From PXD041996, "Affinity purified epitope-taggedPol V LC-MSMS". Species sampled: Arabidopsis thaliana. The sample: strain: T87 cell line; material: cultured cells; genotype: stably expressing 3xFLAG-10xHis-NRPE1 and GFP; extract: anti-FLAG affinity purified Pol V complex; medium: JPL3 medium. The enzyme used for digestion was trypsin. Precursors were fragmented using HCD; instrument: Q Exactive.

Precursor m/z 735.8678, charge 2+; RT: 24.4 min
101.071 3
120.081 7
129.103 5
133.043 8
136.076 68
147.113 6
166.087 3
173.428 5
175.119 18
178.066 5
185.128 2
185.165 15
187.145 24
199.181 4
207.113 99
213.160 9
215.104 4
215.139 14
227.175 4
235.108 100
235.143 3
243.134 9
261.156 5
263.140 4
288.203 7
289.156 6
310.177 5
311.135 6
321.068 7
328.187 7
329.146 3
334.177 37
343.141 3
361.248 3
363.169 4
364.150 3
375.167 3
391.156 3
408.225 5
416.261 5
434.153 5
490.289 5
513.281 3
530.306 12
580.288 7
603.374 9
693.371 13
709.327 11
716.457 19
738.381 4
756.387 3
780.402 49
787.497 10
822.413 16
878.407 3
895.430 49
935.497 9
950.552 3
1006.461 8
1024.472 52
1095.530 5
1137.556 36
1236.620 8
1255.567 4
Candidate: AYVLEDSYNQLR, probability 0.99
PTMs: none
Molecular formula: C65H99N17O22
Bonds covered: 10 of 11
Measured neutral mass: 1469.721 Da
Order not shown by the fragments: A1-Y2
Labelled peaks:
Imm-Q: 101.071
Imm-Y: 136.076
y(1): 175.119
int VL-CO: 185.165
a(2): 207.113
int VL: 213.160
int LE-CO: 215.139
b(2): 235.108
int YV-CO: 235.143
int LE: 243.134
int YV: 263.140
y(2): 288.203
b(3): 334.177
y(3): 416.261
y(4)-NH3: 513.281
y(4): 530.306
y(5): 693.371
y(6): 780.402
y(7)-NH3: 878.407
y(7): 895.430
y(8)-H2O: 1006.461
y(8): 1024.472
y(9): 1137.556
y(10): 1236.620